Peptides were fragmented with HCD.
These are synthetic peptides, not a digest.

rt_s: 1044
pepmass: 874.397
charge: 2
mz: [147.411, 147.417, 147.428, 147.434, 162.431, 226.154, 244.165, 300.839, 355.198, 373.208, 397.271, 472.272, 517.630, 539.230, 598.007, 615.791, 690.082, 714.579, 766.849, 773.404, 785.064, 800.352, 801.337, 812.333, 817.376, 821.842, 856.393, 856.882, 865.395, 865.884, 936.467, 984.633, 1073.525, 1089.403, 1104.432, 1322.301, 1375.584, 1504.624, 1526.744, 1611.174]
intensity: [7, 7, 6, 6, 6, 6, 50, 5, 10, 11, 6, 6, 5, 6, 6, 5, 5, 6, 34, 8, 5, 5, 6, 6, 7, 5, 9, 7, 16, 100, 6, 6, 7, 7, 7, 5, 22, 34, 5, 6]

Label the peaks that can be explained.
244.165 [y2] | 373.208 [y3] | 472.272 [y4] | 773.404 [y7] | 936.467 [y8] | 1073.525 [y9] | 766.849 [y14++] | 817.376 [y15++] | 812.333 [b8] | 1104.432 [b10] | 1375.584 [b13] | 1504.624 [b14] | 801.337 [b15++] | 226.154 [y2-H2O] | 355.198 [y3-H2O] | 865.395 [precursor-H2O++] | 865.884 [precursor-NH3++]

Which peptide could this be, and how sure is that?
{"NTSNSNGHYETAVEPK": 0.99}

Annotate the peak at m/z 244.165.
What appears at m/z 244.165 is y2, namely the last 2 residues (PK), charge 1+.

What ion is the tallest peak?
m/z 865.884 is due to precursor-NH3++, that is, the whole peptide after loss of ammonia.

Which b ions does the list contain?
b8, b10, b13, b14 and b15.

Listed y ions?
y2, y3, y4, y7, y8, y9, y14 and y15.